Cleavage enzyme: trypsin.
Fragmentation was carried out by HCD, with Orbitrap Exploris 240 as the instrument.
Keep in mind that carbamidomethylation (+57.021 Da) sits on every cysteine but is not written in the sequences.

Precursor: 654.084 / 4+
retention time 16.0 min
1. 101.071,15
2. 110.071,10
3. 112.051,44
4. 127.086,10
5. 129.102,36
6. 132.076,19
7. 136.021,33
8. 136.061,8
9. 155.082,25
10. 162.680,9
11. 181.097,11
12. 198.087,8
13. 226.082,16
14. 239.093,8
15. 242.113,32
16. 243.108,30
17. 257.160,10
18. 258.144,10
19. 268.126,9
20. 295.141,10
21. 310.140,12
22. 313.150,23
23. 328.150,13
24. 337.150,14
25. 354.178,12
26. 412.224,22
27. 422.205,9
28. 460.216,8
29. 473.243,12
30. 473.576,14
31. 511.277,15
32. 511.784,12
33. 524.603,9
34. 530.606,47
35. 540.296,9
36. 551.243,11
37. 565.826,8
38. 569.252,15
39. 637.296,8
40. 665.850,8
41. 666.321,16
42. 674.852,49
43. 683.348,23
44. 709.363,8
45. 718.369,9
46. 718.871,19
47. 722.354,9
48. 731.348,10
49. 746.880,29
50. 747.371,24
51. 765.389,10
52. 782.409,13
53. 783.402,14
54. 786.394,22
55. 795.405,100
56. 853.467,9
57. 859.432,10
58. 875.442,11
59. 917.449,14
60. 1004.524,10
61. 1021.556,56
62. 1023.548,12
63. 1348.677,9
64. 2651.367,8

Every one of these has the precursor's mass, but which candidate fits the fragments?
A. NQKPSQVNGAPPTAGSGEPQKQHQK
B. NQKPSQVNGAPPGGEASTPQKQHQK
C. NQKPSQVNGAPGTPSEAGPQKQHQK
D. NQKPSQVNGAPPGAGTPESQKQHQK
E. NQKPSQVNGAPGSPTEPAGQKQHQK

NQKPSQVNGAPGSPTEPAGQKQHQK (E). For the b and y ions, the match counts are 9 for A, 10 for B, 12 for C, 9 for D and 15 for E.

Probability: 0.99
Peak assignments: 101.071 Imm-Q; 110.071 Imm-H; 127.086 internal PG-CO; 129.102 y1-H2O+; 155.082 internal PG; 226.082 b2-NH3+; 242.113 internal PGS; 243.108 b2+; 257.160 y2-H2O+; 258.144 y2-NH3+; 295.141 internal PSQ-H2O; 310.140 internal PTE-H2O; 313.150 internal PSQ; 328.150 internal PTE; 354.178 b3-NH3+; 412.224 y3+; 511.277 y9++; 530.606 y15+++; 540.296 y4+; 569.252 internal PGSPTE; 665.850 y12-H2O++; 666.321 b6-NH3+; 674.852 y12++; 683.348 b6+; 709.363 y13-H2O++; 718.369 y13++; 746.880 y14++; 765.389 b7-NH3+; 782.409 b7+; 786.394 y15-H2O++; 795.405 y15++; 853.467 y7+; 859.432 y17++; 1004.524 y9-NH3+; 1021.556 y9+; 1348.677 y12+